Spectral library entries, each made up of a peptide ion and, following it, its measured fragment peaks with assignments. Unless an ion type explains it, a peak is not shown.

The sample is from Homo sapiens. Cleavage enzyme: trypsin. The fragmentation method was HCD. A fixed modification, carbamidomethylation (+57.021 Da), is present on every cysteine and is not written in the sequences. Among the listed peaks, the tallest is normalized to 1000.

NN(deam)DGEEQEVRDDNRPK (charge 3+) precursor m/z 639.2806
102.055(94) [imm. E]
129.102(440) [y1-H2O]
147.113(166) [y1]
230.077(581) [b2]
450.735(58) [y7++]
451.234(63) [y7++ iso1]
500.266(60) [y8++]
500.771(68) [y8++ iso1]
514.312(392) [y4]
564.787(243) [y9++]
628.820(415) [y10++]
684.337(69) [y11-H2O++]
693.344(677) [y11++]
757.863(303) [y12++]
777.362(63) [y13-H2O++]
777.860(75) [y13-NH3++]
786.374(681) [y13++]
786.876(727) [y13++ iso1]
835.378(182) [y14-NH3++]
843.885(757) [y14++]
844.387(1000) [y14++ iso1]
892.394(89) [y15-H2O++]
901.397(199) [y15++]
Assignment confidence: good
Not ruled out: N(deam)NDGEEQEVRDDNRPK (speculative)